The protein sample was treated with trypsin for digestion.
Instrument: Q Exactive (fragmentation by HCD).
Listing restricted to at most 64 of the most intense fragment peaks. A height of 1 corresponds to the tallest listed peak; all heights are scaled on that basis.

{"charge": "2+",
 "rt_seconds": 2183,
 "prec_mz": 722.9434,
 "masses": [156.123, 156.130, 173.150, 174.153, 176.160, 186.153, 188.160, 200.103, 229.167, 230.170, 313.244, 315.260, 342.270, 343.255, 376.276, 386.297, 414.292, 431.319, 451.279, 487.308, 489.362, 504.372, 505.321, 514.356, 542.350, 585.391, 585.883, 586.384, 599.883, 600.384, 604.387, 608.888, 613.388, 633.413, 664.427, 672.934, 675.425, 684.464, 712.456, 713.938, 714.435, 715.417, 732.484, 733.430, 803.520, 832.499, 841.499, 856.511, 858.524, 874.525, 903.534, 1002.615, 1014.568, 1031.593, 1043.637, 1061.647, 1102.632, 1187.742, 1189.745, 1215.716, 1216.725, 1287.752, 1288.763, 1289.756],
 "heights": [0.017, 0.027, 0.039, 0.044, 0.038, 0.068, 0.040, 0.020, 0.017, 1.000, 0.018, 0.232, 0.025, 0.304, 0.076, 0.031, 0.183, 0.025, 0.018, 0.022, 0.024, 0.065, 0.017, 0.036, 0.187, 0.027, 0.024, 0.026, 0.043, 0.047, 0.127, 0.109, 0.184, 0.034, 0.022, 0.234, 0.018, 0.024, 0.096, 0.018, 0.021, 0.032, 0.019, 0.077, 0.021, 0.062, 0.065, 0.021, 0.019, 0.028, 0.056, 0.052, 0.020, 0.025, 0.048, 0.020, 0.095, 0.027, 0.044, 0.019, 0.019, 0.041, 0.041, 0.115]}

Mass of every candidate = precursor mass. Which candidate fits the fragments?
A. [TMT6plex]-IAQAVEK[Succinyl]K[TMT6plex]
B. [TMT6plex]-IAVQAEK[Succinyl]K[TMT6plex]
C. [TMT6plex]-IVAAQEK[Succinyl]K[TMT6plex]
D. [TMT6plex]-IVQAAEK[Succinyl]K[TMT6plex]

The answer is A. How many b and y ions match? 13 for A, 9 for B, 7 for C and 7 for D.

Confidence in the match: probable, 90%
Assignments: 200.103 is int AQ; 230.170 is whole tag; 315.260 is a1; 343.255 is b1; 376.276 is y1; 386.297 is a2; 414.292 is b2; 514.356 is a3; 542.350 is b3; 585.391 is a4; 604.387 is y2; 613.388 is b4; 684.464 is a5; 712.456 is b5; 713.938 is parent-H2O^2+; 714.435 is parent-NH3^2+; 715.417 is y3-H2O; 733.430 is y3; 832.499 is y4; 841.499 is b6; 903.534 is y5; 1014.568 is y6-NH3; 1031.593 is y6; 1102.632 is y7